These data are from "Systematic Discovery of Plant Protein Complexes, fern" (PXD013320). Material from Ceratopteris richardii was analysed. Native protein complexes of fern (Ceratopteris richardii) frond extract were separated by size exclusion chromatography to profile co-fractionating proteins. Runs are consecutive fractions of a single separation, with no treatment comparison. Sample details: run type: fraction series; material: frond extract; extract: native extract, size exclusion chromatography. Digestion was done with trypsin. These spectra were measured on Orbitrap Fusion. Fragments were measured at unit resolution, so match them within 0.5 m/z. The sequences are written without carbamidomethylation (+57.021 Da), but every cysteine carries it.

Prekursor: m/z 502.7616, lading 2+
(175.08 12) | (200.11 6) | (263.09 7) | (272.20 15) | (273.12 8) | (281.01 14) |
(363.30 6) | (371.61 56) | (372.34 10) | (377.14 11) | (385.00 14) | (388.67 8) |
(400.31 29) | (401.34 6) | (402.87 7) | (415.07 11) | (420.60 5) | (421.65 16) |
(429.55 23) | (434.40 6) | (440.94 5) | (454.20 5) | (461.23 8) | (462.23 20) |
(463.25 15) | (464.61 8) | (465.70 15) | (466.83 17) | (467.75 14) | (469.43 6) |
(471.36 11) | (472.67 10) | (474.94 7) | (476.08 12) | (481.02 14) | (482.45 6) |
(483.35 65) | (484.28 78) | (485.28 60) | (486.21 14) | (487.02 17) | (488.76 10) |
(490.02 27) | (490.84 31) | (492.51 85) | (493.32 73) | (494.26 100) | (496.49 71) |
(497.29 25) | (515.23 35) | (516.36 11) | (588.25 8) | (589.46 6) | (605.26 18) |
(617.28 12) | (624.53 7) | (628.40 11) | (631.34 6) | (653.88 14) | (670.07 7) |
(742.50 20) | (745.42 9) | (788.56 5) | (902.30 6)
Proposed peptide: FDNIDKPR, probability 99%
PTMs: none
Error: -0.0 ppm
Explained intensity: 20%
Bonds covered: 6 of 7
Protein match: Large ribosomal subunit protein uL5c (KP509_16G001900, A0A8T2SZ40)
Organism: Ceratopteris richardii
Labelled peaks:
- 371.61: y6++
- 515.23: y4+
- 400.31: y3+
- 462.23: a4+
- 742.50: y6+
- 605.26: b5+
- 272.20: y2+
- 175.08: y1+
- 377.14: b3+
- 628.40: y5+
- 516.36: y4+ 13C
- 588.25: b5-NH3+
- 263.09: b2+
- 401.34: y3+ 13C